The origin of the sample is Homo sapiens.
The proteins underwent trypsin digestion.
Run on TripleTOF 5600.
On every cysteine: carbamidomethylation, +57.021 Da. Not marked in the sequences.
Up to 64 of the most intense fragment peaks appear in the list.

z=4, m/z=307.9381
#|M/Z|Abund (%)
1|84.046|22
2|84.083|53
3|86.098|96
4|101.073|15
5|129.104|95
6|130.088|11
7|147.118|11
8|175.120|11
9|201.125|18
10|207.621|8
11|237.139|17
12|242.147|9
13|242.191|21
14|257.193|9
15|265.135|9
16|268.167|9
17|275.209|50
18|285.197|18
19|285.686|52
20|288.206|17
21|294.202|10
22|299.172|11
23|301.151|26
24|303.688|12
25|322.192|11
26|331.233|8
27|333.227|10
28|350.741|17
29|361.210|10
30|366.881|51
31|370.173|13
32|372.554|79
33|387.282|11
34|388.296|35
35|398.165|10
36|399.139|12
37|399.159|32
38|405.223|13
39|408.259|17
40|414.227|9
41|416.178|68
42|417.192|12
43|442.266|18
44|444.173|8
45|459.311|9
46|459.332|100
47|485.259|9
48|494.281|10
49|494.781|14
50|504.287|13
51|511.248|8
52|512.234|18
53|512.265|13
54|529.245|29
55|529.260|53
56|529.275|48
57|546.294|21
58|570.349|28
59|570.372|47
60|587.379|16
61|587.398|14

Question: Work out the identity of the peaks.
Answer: 275.209 [y2 +KK] | 388.296 [y3 +I] | 459.332 [y4 +A] | 587.379 [y5 +Q] | 294.202 [y5(2+)] | 350.741 [y6(2+) +L] | 408.259 [y7(2+) +D] | 494.281 [y9(2+) +GD] | 372.554 [y10(3+) +K] | 242.191 [b2 +LK] | 414.227 [b4 +GD] | 207.621 [b4(2+)] | 529.260 [b5 +D] | 265.135 [b5(2+)] | 129.104 [y1-H2O] | 130.088 [y1-NH3] | 570.372 [y5-NH3] | 285.686 [y5-NH3(2+)] | 511.248 [b5-H2O] | 512.234 [b5-NH3] | 301.151 [int KGD] | 416.178 [int KGDD] | 84.046 [immonium Q-NH3] | 86.098 [immonium L/I]

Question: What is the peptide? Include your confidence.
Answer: LKGDDLQAIKK (prob. 0.99)

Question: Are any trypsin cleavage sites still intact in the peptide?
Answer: The enzyme failed to cut after K2 and K10, giving a count of 2.

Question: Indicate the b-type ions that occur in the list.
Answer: b2, b4 and b5.